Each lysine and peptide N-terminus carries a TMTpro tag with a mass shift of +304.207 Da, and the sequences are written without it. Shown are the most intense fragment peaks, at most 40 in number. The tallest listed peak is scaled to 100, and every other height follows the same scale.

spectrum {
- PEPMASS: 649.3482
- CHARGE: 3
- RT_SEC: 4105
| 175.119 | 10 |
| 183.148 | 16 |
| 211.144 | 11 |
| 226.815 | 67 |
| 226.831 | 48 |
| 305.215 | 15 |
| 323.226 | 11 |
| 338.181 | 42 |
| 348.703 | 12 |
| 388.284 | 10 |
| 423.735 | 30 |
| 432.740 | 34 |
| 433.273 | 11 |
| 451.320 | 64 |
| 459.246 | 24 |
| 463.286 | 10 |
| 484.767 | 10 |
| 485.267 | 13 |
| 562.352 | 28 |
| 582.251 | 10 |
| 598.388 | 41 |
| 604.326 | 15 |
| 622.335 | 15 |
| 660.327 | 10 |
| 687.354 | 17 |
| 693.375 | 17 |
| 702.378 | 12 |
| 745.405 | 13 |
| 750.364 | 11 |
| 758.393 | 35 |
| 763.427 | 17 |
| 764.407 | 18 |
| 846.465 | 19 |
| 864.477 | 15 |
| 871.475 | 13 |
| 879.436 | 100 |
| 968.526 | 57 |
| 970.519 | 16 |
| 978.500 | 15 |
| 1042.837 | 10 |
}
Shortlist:
#1 ETSAADVPLAIDHFR (confidence 99%)
Elemental formula: C80[13C]7H137N21[15N]2O27; Mass error: -0.1 ppm; Bond coverage: 10 of 14; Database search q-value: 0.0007; Neutral mass: 1945.023 Da; Order not fixed by the main ion series: E1-S3, I11-D12, H13-F14
Explained peaks: {"b6": 879.436, "y8": 968.526, "y6": 758.393, "y3": 459.246, "b5": 764.407, "y5": 687.354, "b4": 693.375, "b3": 622.335, "b7": 978.500, "tag ion": 305.215, "b3-H2O": 604.326, "y7": 871.475, "y1": 175.119, "y8²⁺": 484.767}
Probable second peptide in the scan: TGVSNTLENEFK/3 at m/z 649.69, with y1 451.320, b2 463.286, b3 562.352, y2 598.388, b5 763.427, b6 864.477, y5 970.519

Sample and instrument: Digestion of the proteins employed trypsin. The instrument was Orbitrap Fusion Lumos.